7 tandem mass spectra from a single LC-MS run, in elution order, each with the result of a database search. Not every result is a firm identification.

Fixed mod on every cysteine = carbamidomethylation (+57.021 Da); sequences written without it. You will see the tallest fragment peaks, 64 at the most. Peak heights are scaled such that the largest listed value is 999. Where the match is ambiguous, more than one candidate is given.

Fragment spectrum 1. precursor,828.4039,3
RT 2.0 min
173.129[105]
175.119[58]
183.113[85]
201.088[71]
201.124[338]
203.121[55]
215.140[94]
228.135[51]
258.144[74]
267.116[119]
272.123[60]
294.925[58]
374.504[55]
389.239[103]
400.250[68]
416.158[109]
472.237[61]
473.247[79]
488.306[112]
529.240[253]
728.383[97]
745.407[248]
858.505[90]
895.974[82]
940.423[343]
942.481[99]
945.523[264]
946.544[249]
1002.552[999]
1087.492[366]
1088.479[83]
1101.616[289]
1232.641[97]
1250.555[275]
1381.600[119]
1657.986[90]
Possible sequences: not identified
Seems to contain ions of: YDHIPENAFYMVGSIQEVLEK (3+), giving y3 = 389.239 | b3 = 416.158 | y4 = 488.306 | b4 = 529.240 | y6 = 745.407 | y8 = 945.523 | y9 = 1002.552 | y10 = 1101.616 | b10 = 1250.555

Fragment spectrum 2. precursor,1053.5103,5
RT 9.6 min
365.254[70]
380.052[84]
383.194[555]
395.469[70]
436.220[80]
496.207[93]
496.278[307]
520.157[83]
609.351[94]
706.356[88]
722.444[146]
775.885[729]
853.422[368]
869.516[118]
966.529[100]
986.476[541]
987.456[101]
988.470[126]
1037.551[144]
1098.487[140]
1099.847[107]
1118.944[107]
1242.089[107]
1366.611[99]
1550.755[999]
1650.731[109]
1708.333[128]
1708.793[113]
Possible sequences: not identified

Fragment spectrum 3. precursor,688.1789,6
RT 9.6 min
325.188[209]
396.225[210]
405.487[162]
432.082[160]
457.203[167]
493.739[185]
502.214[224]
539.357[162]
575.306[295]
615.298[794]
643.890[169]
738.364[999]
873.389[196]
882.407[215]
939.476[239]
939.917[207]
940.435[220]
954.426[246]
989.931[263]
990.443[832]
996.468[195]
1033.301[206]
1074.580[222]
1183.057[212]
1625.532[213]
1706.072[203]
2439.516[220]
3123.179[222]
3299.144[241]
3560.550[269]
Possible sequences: no reliable match

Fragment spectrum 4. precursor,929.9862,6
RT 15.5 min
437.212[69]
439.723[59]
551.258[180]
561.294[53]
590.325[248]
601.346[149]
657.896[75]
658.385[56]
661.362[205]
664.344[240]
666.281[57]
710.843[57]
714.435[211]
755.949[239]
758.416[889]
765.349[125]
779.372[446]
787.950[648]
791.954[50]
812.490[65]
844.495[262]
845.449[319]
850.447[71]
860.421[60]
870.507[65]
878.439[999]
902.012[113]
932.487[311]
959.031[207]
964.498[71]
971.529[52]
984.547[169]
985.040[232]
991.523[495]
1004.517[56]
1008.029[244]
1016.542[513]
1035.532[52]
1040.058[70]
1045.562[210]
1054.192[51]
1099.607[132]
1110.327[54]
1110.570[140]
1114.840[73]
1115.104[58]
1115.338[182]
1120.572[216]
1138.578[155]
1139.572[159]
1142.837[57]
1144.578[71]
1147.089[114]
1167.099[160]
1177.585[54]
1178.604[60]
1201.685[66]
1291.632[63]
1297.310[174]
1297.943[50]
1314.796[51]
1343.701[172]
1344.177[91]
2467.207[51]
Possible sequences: unknown

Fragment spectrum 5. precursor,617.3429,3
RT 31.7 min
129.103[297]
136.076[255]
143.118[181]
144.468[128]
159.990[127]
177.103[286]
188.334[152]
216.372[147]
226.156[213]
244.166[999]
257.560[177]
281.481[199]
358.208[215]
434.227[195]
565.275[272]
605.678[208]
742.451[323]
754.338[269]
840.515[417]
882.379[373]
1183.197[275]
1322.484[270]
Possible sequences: {"GVGGYPITTPKLNPPNPK": 0.60}
Ion assignments: a2 = 129.103 | immonium Y = 136.076 | y2-H2O = 226.156 | y2 = 244.166 | y3 = 358.208

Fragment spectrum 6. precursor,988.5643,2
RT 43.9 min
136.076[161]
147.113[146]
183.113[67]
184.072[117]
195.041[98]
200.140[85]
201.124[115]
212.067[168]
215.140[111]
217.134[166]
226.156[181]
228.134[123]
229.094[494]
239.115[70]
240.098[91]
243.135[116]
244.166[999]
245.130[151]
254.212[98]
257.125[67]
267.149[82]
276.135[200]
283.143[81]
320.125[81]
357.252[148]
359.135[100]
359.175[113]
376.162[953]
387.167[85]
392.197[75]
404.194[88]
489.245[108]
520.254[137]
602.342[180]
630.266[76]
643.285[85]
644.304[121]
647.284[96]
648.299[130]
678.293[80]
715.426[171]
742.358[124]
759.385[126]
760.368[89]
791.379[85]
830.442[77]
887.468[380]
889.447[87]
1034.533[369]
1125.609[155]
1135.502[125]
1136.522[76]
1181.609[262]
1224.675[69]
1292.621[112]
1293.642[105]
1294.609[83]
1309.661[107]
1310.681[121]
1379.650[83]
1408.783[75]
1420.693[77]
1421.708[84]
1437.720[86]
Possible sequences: not identified

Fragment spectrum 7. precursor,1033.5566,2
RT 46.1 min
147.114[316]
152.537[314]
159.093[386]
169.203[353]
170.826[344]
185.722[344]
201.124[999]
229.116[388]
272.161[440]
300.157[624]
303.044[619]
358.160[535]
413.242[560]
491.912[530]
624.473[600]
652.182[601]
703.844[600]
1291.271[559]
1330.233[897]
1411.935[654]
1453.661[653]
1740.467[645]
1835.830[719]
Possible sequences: no confident match

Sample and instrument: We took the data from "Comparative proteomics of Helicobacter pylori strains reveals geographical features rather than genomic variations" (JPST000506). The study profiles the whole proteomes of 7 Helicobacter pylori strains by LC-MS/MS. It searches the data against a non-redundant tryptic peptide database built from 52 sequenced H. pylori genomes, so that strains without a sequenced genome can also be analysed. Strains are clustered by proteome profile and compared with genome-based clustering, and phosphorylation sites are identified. Recorded for this sample: organism: Helicobacter pylori. Digestion: trypsin.